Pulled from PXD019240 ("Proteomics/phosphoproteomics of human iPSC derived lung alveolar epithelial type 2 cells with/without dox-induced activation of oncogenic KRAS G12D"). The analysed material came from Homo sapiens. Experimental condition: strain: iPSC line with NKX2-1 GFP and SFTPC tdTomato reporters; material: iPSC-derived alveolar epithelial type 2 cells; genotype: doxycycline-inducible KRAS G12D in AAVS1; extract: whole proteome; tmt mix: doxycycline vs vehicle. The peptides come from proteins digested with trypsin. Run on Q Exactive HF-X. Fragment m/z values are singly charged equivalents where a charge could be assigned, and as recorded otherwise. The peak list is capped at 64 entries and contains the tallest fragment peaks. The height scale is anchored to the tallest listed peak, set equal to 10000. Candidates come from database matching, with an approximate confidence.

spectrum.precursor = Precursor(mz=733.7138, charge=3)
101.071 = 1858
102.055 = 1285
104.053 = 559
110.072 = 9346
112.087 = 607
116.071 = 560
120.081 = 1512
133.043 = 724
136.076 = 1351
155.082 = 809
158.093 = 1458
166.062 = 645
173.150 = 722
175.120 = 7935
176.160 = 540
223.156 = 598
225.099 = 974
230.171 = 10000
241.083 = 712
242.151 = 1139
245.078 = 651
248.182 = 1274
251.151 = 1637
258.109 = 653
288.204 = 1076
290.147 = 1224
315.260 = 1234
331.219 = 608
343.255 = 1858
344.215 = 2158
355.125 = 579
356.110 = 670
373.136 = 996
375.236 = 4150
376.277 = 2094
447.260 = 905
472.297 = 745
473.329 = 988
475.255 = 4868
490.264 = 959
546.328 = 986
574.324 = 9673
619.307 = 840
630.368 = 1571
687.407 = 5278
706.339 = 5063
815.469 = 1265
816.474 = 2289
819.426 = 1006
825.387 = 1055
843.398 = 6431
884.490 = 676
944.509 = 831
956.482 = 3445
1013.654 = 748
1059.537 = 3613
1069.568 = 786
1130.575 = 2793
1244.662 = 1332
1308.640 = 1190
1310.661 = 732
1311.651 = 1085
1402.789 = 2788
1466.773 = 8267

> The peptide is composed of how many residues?
Length: 17 residues.

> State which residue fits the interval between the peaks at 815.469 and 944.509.
Spacing 129.040 -> glutamate (E), residue mass 129.043.

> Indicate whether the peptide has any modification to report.
Yes, modified as follows: a TMT 6/10/11-plex tag on the N-terminus.

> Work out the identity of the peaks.
y1 175.120 | y2 288.204 | y3 375.236 | y4 490.264 | y5 619.307 | y6 706.339 | y7 843.398 | y8 956.482 | y9 1069.568 | b1 344.215 | b2 475.255 | b3 574.324 | b4 687.407 | b5 815.469 | b6 944.509 | b7 1059.537 | b8 1130.575 | y1-NH3 158.093 | y7-H2O 825.387 | a2 447.260 | a3 546.328 | internal-LH-CO 223.156 | internal-HS 225.099 | internal-LQ 242.151 | internal-ED 245.078 | internal-LH 251.151 | internal-QE 258.109 | internal-QED-H2O 355.125 | internal-QED 373.136 | immonium Q 101.071 | immonium E 102.055 | immonium M 104.053 | immonium H 110.072 | immonium R-NH3 112.087 | whole tag 230.171

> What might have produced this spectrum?
1. [+229.1629]-NMVLQEDAILHSEDSLR 99%

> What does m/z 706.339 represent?
m/z: 706.339 | Ion: y6 | Description: the last 6 residues (SEDSLR), charge 1+

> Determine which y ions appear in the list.
y1, y2, y3, y4, y5, y6, y7, y8 and y9.

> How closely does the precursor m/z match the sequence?
Calc. m/z 733.7141, error -0.4 ppm.

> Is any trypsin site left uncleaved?
None were missed.